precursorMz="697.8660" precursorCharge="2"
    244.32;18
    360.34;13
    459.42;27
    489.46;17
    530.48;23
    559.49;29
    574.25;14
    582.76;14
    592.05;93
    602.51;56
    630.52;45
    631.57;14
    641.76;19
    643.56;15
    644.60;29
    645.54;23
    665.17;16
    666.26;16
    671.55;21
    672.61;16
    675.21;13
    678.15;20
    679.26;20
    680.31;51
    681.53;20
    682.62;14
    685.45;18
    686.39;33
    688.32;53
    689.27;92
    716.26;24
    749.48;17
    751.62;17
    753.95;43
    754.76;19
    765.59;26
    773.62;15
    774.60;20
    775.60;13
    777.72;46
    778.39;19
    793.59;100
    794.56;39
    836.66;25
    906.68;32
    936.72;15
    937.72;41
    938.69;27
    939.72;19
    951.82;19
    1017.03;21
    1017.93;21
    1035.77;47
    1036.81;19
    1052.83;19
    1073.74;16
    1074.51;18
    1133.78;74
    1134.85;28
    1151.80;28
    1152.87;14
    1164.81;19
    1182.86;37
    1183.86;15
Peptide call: IVM[Oxidation]ELYADTVPK, confident, 99%
Mods: oxidation on M3; Chemical formula: C63H103N13O20S; Monoisotopic mass: 1393.7163 Da; Precursor error: +0.8 ppm; Share of listed intensity explained: 50%; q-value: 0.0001; Observed mass: 1393.717 Da
Peak labels: {"244.32": "y2", "559.49": "y5", "630.52": "y6", "793.59": "y7", "906.68": "y8", "1035.77": "y9", "1182.86": "y10", "592.05": "y10^2+", "641.76": "y11^2+", "360.34": "b3", "489.46": "b4", "602.51": "b5", "765.59": "b6", "836.66": "b7", "1052.83": "b9", "1151.80": "b10", "1133.78": "b10-18", "689.27": "precursor-18^2+", "631.57": "y6 isotope", "794.56": "y7 isotope", "1036.81": "y9 isotope", "1134.85": "b10-18 isotope", "1152.87": "b10 isotope", "1183.86": "y10 isotope"}

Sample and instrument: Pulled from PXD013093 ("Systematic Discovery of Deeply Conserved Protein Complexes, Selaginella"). The analysed material came from Selaginella moellendorffii. The sample: run type: fraction series; material: green tissue; extract: native protein extract, size exclusion chromatography; fraction: SEC fraction 20. Digest: trypsin. MS used: Orbitrap Fusion Lumos. Fragment masses are of low resolution, good to about 0.5 m/z.